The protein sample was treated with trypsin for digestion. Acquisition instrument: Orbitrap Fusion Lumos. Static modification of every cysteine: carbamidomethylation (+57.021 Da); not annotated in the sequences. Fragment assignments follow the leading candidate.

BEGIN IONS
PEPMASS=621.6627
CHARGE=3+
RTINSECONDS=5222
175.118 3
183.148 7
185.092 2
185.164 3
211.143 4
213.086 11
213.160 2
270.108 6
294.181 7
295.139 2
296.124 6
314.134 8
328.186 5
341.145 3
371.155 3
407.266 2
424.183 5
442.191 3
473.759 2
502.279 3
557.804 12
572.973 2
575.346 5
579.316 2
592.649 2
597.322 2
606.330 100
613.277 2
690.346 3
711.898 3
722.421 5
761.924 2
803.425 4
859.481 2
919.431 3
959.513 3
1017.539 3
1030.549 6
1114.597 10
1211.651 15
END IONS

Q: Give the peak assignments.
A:
175.118	y1
575.346	y5
722.421	y6
859.481	y7
473.759	y8++
1017.539	y9
1114.597	y10
557.804	y10++
1211.651	y11
606.330	y11++
761.924	y14++
341.145	b4
442.191	b5
597.322	y11-H2O++
424.183	b5-H2O
183.148	int. PI-CO
185.092	int. PD-CO
211.143	int. PI
213.086	int. PD
270.108	int. GPD
296.124	int. PDT-H2O
314.134	int. PDT
371.155	int. GPDT

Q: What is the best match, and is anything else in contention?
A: {"AGPDTPIPPASHFSLSLR": 0.99}

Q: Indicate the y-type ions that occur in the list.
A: y1, y5, y6, y7, y8, y9, y10, y11 and y14.